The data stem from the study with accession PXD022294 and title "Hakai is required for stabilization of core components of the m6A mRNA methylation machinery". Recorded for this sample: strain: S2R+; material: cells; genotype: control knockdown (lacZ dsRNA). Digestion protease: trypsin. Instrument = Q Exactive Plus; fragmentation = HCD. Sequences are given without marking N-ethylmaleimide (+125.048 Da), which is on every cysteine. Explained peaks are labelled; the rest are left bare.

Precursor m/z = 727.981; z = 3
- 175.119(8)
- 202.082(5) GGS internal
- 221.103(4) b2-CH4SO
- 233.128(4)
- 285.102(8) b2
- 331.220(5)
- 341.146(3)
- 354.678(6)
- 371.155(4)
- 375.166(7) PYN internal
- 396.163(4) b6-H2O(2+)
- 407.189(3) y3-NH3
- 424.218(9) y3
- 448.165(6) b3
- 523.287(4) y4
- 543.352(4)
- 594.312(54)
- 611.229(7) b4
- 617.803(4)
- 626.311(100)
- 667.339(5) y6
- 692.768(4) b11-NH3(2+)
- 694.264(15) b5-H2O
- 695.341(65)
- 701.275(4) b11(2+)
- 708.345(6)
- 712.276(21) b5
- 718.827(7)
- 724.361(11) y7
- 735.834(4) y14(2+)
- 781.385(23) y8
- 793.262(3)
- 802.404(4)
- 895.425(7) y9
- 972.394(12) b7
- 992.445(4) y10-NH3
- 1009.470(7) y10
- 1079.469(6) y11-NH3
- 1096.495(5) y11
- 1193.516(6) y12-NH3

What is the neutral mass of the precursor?
2180.921 Da, found by subtracting 1.00728 from the m/z and multiplying the difference by 3.

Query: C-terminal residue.
Lysine, i.e. K.

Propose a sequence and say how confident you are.
M[Oxidation]HYYTPYNSNNGGGSVNYK
Certainty: 99%

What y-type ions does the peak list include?
y3, y4, y6, y7, y8, y9, y10, y11 and y14.